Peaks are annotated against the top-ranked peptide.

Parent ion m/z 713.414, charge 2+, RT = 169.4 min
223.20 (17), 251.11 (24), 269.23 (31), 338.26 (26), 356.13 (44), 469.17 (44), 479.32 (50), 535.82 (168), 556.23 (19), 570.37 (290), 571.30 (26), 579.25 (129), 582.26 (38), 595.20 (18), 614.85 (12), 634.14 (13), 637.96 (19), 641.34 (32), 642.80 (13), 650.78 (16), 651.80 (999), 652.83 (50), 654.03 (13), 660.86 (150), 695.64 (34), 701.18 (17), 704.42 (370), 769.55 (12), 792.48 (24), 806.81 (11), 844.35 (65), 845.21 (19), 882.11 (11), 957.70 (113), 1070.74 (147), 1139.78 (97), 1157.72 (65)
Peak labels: 269.23 is y2 | 356.13 is y3 | 469.17 is y4 | 582.26 is y5 | 695.64 is y6 | 792.48 is y7 | 844.35 is b6 | 957.70 is b7 | 1070.74 is b8 | 1157.72 is b9 | 251.11 is y2-H2O | 338.26 is y3-H2O | 1139.78 is b9-H2O | 704.42 is p-H2O++ | 845.21 is b6 iso1
Assignment: (tmt)-LFGSPIILSYS
Confidence: 0.99
Modifications: a TMT 6/10/11-plex tag on the N-terminus | Elemental formula: C66[13C]4H109N12[15N]O18 | Calculated mass: 1424.8118 Da | Cleavages seen: 6 of 10 | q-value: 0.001 | Source protein: Polypyrimidine tract-binding protein 3 (PAPYR_3350, A0ABQ8USK8) | Organism: Paratrimastix pyriformis | Observed mass: 1424.813 Da | Order not fixed by the main ion series: L1-S4, Y10-S11

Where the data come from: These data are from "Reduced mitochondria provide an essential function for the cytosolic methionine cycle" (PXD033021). The sample material stems from Paratrimastix pyriformis. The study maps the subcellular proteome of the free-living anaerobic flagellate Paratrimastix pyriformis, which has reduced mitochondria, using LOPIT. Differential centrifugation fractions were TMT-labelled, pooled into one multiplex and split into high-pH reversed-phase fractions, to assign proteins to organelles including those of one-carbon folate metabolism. Recorded for this sample: material: cells; tmt channels: differential centrifugation subcellular fractions (LOPIT). Digestion: trypsin. How were the spectra acquired? On Orbitrap Fusion, using CID. Fragment masses are of low resolution, good to about 0.5 m/z.